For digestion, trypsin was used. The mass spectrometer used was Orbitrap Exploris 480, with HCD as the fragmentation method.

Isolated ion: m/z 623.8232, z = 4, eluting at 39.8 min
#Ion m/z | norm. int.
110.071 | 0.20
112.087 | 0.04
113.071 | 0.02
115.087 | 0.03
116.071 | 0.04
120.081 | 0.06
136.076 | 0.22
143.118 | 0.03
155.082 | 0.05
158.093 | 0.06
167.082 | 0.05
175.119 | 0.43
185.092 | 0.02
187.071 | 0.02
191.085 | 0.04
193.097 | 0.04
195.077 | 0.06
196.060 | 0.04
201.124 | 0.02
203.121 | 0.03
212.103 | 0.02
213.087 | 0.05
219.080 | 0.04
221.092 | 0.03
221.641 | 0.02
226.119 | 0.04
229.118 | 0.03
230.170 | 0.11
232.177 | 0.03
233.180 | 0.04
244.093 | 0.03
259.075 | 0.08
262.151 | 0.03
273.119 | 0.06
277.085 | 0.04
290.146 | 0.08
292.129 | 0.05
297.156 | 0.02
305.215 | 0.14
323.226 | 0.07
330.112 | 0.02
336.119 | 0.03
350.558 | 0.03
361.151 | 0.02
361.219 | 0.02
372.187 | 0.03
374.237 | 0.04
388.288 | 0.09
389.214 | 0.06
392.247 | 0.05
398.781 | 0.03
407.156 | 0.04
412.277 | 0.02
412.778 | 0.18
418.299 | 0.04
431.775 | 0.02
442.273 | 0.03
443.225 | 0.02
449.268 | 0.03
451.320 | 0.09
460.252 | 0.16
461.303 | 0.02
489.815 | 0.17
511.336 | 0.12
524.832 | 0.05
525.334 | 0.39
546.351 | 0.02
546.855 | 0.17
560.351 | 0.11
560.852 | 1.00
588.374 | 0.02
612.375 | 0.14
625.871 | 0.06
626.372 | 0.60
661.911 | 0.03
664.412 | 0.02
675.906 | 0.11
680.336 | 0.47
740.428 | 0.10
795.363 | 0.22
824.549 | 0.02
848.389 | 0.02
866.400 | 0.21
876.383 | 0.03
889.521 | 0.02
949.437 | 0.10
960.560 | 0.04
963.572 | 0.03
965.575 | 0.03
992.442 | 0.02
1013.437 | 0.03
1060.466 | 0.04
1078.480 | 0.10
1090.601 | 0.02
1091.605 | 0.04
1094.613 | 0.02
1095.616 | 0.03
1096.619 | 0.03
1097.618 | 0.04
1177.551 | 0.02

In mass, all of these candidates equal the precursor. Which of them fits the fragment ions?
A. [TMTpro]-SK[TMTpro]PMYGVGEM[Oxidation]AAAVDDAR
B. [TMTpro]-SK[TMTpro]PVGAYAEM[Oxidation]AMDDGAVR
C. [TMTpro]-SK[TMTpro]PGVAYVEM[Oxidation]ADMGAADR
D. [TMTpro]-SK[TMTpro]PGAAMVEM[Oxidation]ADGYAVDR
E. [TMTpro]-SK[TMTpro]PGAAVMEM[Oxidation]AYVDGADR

D, [TMTpro]-SK[TMTpro]PGAAMVEM[Oxidation]ADGYAVDR.

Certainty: secure, 99%
Annotated peaks: 112.087 is immonium R-17 | 136.076 is immonium Y | 155.082 is internal-PG | 158.093 is y1-17 | 175.119 is y1 | 187.071 is internal-AD | 191.085 is internal-M[Oxidation]A-28 | 193.097 is internal-GY-28 | 201.124 is internal-VE-28 | 219.080 is internal-M[Oxidation]A | 221.092 is internal-GY | 226.119 is internal-PGA | 229.118 is internal-VE | 244.093 is internal-ADG | 259.075 is internal-EM[Oxidation]-18 | 273.119 is y2-17 | 277.085 is internal-EM[Oxidation] | 290.146 is y2 | 292.129 is internal-GYA | 297.156 is internal-PGAA | 305.215 is whole tag | 336.119 is internal-DGY | 372.187 is y3-17 | 389.214 is y3 | 392.247 is b1 | 407.156 is internal-ADGY | 412.778 is b2^2+ | 443.225 is y4-17 | 460.252 is y4 | 461.303 is b3^2+ | 489.815 is b4^2+ | 525.334 is b5^2+ | 560.852 is b6^2+ | 626.372 is b7^2+ | 675.906 is b8^2+ | 680.336 is y6 | 740.428 is b9^2+ | 795.363 is y7 | 824.549 is b2 | 848.389 is y8-18 | 866.400 is y8 | 949.437 is y9-64 | 1013.437 is y9 | 1078.480 is y10-64 | 1177.551 is y11-64